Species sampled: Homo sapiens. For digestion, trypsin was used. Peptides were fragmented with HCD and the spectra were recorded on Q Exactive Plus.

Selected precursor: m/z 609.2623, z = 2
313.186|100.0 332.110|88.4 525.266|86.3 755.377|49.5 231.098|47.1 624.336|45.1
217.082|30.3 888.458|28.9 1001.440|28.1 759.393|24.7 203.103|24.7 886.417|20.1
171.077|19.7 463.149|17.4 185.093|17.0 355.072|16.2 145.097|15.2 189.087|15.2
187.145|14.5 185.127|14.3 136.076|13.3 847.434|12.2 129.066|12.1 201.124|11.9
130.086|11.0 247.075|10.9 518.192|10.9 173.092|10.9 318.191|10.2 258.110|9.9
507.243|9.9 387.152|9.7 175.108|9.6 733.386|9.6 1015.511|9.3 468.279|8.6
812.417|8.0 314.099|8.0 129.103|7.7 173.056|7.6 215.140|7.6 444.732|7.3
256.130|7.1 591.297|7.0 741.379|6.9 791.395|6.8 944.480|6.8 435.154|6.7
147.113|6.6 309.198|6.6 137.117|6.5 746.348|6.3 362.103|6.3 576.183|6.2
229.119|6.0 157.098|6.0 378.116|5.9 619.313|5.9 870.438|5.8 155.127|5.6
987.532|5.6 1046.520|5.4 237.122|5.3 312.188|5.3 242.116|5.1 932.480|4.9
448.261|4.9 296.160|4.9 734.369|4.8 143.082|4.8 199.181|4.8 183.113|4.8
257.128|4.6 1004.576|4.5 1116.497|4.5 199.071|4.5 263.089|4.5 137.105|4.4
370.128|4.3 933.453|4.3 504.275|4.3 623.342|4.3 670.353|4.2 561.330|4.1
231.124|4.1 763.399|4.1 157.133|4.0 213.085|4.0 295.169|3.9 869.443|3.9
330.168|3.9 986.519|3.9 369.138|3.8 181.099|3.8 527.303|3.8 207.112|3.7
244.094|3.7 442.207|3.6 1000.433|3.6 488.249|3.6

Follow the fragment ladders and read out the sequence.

Precursor (2+) at m/z 609.2623: neutral mass 1216.510 Da.

y series, reading in from the C-terminus, initial value water plus a proton (19.018):
y1 185.127: +166.109 = R(+10.01)
y2 313.186: +128.059 = Q
y4 525.266: +212.080 = maybe D + P; order not shown
y5 624.336: +99.070 = V
y6 755.377: +131.041 = M
y7 886.417: +131.040 = M
y8 1001.440: +115.023 = D
End of the y ladder to MH+: 216.08 = maybe C + L/I, or D + T, or E + S; order not shown

Beginning at a proton (1.007), read the b ions from the N-terminus:
b2 217.082: +216.075 = maybe C + L/I, or D + T, or E + S; order not shown
b3 332.110: +115.028 = D
b4 463.149: +131.039 = M

From these steps alone: [gap 216.075]DMMV[gap 212.080]QR[Label:13C(6)15N(4)].

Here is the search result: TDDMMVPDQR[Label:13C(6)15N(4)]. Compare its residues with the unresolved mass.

Gap 216.075 -> TD (216.075)
Gap 212.080 -> PD (212.080)
Its calculated mass is 1216.509 Da, and the precursor gives 1216.510.

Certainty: confident
Fragment annotation: [(185.093, "PD-CO internal"), (185.127, "y1"), (189.087, "a2"), (199.071, "b2-H2O"), (213.085, "PD internal"), (217.082, "b2"), (244.094, "DQ internal"), (247.075, "DM internal"), (263.089, "MM internal"), (296.160, "y2-NH3"), (313.186, "y2"), (314.099, "b3-H2O"), (332.110, "b3"), (362.103, "DDM internal"), (378.116, "DMM internal"), (435.154, "a4"), (463.149, "b4"), (525.266, "y4"), (576.183, "b5-H2O"), (624.336, "y5"), (755.377, "y6"), (886.417, "y7"), (1001.440, "y8")]